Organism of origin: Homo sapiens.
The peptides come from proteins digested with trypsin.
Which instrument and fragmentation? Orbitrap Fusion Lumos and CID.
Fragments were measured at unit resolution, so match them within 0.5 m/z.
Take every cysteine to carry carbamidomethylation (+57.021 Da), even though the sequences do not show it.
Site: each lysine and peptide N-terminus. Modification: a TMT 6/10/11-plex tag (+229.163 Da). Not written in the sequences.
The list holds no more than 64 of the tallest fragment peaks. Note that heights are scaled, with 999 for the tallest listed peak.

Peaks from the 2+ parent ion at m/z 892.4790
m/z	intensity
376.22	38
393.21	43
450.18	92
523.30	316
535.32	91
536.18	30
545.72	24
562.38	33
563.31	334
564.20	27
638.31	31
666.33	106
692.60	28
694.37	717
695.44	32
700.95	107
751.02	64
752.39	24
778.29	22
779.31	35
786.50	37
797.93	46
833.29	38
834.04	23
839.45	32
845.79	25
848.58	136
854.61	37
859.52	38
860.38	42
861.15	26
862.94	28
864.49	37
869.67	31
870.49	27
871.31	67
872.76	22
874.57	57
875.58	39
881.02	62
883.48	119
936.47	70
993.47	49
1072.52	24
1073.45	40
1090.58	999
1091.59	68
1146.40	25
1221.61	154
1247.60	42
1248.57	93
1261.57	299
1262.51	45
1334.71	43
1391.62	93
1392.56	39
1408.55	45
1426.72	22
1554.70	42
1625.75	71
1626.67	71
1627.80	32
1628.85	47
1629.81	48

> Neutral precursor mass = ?
Taking the proton mass 1.00728 off the m/z and then multiplying by 2 gives 1782.943 Da.

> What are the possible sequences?
YGLMPGPSNDFK (very strong)

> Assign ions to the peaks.
376.22 → y1
523.30 → y2
638.31 → y3
752.39 → y4
839.45 → y5
936.47 → y6
993.47 → y7
1090.58 → y8
545.72 → y8++
1221.61 → y9
1334.71 → y10
393.21 → b1
450.18 → b2
563.31 → b3
694.37 → b4
848.58 → b6
1261.57 → b10
1408.55 → b11
1072.52 → y8-H2O
1073.45 → y8-NH3
535.32 → a3
666.33 → a4
1391.62 → y11 or b11-NH3
883.48 → parent-H2O++
564.20 → b3 isotope
695.44 → b4 isotope
1091.59 → y8 isotope
1262.51 → b10 isotope

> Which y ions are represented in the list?
y1, y2, y3, y4, y5, y6, y7, y8, y9 and y10.

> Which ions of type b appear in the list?
b1, b2, b3, b4, b6, b10 and b11.

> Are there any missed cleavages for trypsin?
Count: 0.